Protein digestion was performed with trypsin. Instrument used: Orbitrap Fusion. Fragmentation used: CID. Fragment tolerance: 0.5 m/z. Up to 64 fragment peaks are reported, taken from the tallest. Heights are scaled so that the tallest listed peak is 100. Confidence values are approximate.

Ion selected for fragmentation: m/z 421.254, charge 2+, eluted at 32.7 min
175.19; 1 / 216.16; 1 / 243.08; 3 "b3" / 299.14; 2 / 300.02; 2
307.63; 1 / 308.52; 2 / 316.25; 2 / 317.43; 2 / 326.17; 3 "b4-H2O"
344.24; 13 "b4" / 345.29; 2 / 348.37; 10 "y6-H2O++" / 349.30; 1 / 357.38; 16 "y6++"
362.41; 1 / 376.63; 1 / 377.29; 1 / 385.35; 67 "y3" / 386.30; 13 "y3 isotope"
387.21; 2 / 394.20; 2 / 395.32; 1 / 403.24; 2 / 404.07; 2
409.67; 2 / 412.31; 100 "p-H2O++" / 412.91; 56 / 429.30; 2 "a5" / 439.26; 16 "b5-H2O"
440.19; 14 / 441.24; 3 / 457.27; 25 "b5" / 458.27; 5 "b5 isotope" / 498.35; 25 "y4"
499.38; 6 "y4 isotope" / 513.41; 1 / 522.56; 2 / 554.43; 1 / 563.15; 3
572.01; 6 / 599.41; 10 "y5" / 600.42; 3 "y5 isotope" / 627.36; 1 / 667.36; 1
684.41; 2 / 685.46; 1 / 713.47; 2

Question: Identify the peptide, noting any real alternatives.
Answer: AGNTLPLR (confidence 99%)

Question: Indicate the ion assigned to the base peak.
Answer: The peak at m/z 412.31 is assigned to p-H2O++, which represents the whole peptide after loss of water.

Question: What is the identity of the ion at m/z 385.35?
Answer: The ion y3 gives the peak at m/z 385.35; it corresponds to the last 3 residues (PLR), charge 1+.

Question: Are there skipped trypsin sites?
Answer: No missed sites.